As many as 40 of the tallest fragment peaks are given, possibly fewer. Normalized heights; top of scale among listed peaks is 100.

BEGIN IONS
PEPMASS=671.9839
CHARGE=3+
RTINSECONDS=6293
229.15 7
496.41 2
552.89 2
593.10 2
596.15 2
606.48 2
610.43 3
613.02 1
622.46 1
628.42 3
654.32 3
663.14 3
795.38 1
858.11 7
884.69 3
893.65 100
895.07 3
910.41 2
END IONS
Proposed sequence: C(cam)ARDFVEILDGGHEDAPL
Match probability: 90%
Mods: carbamidomethylation on C1; Formula: C86H132N24O30S; Calculated monoisotopic mass: 2012.9262 Da; Error: +1.8 ppm; Share of listed intensity explained: 86%; Bond coverage: 5 of 17; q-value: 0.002; Protein match: Cubilin (CUBN, O60494); Position in protein: 1675-1692; Neutral mass: 2012.930 Da; Residues whose order the peaks leave open: C1-L9, G11-D15
Annotation:
mz,ion
229.15,y2
610.43,b10²⁺
628.42,b17³⁺
795.38,y8
858.11,b15²⁺
884.69,b16-H2O²⁺
893.65,b16²⁺
910.41,y9

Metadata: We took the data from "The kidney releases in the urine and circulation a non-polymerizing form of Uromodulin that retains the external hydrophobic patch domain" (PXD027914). The sample comes from Homo sapiens. Experimental condition: method: Orbitrap Fusion Lumos, chymotrypsin digest, CID. Protease: chymotrypsin. How were the ions fragmented? By CID. MS2 resolution: low (0.5 m/z tolerance).